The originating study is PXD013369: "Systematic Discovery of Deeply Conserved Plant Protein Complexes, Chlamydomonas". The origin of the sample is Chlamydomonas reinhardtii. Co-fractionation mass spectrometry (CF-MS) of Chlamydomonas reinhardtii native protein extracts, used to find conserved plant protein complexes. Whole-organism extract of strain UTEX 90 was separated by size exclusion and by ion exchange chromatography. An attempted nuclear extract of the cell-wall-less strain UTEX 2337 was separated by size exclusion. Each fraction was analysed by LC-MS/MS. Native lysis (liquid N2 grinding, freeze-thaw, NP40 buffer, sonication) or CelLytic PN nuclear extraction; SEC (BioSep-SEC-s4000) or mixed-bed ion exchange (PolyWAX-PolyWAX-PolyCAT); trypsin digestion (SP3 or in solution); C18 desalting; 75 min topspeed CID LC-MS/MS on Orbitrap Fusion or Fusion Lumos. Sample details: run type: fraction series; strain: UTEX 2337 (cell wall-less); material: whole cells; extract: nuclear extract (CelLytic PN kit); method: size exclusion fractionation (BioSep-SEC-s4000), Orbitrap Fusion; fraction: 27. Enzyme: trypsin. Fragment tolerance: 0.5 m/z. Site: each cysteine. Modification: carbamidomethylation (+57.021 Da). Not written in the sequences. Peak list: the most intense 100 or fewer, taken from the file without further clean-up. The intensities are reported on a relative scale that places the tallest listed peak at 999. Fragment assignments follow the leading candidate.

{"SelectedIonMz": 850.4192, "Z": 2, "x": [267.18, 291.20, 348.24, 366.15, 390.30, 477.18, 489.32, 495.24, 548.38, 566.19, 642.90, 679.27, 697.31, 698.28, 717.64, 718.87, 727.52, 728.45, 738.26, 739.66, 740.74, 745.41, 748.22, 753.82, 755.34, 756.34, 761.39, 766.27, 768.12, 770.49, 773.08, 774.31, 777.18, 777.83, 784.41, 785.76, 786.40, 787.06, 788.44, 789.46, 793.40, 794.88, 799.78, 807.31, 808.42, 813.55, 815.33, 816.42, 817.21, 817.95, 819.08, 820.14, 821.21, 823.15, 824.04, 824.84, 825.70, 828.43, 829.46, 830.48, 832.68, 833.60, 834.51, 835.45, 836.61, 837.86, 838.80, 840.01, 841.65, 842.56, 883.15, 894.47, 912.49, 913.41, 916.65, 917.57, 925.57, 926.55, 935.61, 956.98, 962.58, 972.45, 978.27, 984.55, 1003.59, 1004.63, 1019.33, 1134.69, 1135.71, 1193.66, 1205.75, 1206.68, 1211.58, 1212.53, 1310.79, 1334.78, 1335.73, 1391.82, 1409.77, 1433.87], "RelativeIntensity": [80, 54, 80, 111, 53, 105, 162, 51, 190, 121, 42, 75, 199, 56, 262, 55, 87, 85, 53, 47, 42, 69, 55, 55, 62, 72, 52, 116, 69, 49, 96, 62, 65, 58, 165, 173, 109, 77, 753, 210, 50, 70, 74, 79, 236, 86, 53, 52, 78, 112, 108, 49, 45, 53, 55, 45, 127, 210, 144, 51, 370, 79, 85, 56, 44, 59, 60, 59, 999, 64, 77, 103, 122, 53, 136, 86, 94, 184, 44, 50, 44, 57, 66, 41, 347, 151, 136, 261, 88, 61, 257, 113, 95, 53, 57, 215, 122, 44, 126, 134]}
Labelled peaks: 291.20 [y3 +GSK], 390.30 [y4 +V], 489.32 [y5 +V], 788.44 [y8 +PSD], 916.65 [y9 +K], 1003.59 [y10 +S], 1134.69 [y11 +M], 1205.75 [y12 +A], 1334.78 [y13 +E], 1433.87 [y14 +V], 717.64 [y14++], 267.18 [b2 +EH], 366.15 [b3 +V], 495.24 [b4 +E], 697.31 [b6 +AM], 784.41 [b7 +S], 912.49 [b8 +K], 1211.58 [b11 +PSD], 1310.79 [b12 +V], 1409.77 [b13 +V], 770.49 [y8-H2O], 348.24 [b3-H2O], 548.38 [b5-H2O], 894.47 [b8-H2O], 1193.66 [b11-H2O], 1391.82 [b13-H2O], 756.34 [a7], 841.65 [parent-H2O++], 698.28 [b6 isotope], 789.46 [y8 isotope], 913.41 [b8 isotope], 917.57 [y9 isotope], 1004.63 [y10 isotope], 1135.71 [y11 isotope], 1206.68 [y12 isotope], 1212.53 [b11 isotope], 1335.73 [y13 isotope]
Matches:
* EHVEAMSKPSDVVGSK: high, 99%
Modifications: none
Calculated monoisotopic mass: 1698.8247 Da
Precursor error: -0.5 ppm
Matched intensity: 54%
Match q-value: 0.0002
Residues whose order the peaks leave open: E1-H2, P9-D11, G14-K16